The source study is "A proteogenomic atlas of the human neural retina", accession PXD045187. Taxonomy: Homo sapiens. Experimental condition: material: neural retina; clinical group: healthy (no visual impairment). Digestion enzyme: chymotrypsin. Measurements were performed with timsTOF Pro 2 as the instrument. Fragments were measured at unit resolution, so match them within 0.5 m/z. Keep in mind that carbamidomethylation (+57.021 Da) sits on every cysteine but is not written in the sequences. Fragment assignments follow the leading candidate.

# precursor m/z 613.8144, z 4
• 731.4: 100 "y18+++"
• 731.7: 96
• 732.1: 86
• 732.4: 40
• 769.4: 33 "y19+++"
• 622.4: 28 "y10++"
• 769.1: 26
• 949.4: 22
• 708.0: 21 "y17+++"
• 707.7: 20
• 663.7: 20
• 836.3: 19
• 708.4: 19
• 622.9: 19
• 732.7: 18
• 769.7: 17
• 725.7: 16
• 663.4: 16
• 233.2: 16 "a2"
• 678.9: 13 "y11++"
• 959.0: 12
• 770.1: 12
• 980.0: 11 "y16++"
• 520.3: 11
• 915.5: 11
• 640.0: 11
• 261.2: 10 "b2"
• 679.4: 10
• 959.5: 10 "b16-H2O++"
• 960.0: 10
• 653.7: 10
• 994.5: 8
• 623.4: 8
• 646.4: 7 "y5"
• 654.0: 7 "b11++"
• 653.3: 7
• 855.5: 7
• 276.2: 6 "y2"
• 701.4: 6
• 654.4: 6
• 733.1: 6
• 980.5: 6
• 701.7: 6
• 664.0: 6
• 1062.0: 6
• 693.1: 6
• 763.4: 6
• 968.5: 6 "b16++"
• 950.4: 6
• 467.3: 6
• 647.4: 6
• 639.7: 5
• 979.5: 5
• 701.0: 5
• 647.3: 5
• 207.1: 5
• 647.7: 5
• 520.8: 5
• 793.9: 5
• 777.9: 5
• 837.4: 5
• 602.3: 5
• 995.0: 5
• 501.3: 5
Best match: FLAYEDKNDIPKEKDEKIAW [0.99]
Monoisotopic mass: 2451.2322 Da
Precursor mass error: -1.5 ppm
Share of listed intensity explained: 28%
Backbone bonds with an ion: 10 of 19
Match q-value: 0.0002
From protein: Lactoylglutathione lyase (GLO1, Q04760)
Residues: 72-91
Species: Homo sapiens
Residues whose order the peaks leave open: E5-D9, K12-D15, K17-I18, A19-W20